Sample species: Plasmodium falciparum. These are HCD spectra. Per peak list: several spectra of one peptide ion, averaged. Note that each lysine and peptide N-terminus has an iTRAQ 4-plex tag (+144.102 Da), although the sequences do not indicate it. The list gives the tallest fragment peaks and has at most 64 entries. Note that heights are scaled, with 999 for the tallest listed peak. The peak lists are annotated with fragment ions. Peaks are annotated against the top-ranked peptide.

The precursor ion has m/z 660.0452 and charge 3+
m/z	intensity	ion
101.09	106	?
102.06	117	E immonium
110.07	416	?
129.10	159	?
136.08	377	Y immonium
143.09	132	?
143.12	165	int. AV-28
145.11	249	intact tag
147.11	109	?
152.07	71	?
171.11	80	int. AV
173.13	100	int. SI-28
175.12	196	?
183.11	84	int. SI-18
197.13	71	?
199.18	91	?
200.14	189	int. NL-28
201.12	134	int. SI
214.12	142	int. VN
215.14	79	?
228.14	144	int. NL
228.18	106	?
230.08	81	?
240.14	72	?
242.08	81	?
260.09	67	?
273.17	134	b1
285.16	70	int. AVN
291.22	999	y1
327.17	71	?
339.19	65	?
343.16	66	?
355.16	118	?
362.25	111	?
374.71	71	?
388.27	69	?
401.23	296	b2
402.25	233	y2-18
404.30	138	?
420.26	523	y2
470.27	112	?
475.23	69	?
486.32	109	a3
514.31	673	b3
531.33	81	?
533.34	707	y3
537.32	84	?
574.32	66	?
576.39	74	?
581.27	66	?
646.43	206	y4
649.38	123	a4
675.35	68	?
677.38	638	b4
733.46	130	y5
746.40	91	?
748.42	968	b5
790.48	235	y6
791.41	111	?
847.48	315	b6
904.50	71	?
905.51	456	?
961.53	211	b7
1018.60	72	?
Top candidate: QQLYAVNLNGSIIEK
Posterior probability: 0.99
Theoretical neutral mass: 1977.1139 Da
Bond coverage: 13 of 14
Stretches of unproven order: L8-N9